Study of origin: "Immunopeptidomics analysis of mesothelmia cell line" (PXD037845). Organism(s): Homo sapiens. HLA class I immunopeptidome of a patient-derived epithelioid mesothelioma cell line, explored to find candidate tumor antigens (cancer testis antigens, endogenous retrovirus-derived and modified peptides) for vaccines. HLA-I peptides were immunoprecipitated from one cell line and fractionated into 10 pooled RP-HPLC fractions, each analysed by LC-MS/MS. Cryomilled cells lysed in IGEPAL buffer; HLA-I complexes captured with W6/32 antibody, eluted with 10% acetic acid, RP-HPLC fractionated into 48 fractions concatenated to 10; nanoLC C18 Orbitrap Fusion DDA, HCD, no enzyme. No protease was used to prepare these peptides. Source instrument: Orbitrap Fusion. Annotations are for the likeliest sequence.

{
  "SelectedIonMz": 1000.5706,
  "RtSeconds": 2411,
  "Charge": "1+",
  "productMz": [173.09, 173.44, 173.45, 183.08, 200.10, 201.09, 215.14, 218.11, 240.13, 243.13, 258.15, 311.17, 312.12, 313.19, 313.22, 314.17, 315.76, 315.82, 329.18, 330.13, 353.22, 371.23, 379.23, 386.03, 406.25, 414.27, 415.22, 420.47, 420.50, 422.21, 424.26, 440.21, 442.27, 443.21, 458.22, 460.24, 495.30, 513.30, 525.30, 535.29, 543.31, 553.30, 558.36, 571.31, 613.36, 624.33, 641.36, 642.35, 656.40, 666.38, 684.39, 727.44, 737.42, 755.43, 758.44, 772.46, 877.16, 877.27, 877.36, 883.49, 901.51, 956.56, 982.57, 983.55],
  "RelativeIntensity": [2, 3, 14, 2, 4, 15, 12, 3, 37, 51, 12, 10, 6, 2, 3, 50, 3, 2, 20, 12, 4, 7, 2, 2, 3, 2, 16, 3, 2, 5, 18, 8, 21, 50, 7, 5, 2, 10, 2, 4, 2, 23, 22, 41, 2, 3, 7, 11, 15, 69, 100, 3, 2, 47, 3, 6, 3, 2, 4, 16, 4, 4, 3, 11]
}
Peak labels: 558.36 [y5], 758.44 [y7], 243.13 [b2], 314.17 [b3], 443.21 [b4], 571.31 [b5], 684.39 [b6], 755.43 [b7], 883.49 [b8], 553.30 [b5-H2O], 666.38 [b6-H2O], 737.42 [b7-H2O], 215.14 [a2], 415.22 [a4], 543.31 [a5], 656.40 [a6], 727.44 [a7], 983.55 [parent-NH3], 173.09 [internal EA-CO], 183.08 [internal EA-H2O], 200.10 [internal AQ], 201.09 [internal EA], 240.13 [internal EK-H2O], 258.15 [internal EK], 311.17 [internal AEK-H2O], 312.12 [internal EAE-H2O], 313.19 [internal IAQ], 313.22 [internal KIA], 329.18 [internal AEK], 330.13 [internal EAE], 353.22 [internal EKI-H2O], 371.23 [internal EKI], 442.27 [internal AEKI], 458.22 [internal EAEK]
Matches:
1) IEAEKIAQV (prob. 99%)
Modifications: none; Formula: C44H77N11O15; Monoisotopic mass: 999.5601 Da; Precursor error: +3.3 ppm; Matched intensity: 83%; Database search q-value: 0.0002; Source protein: Erlin-1 (ERLIN1, O75477); Order not fixed by the main ion series: I1-E2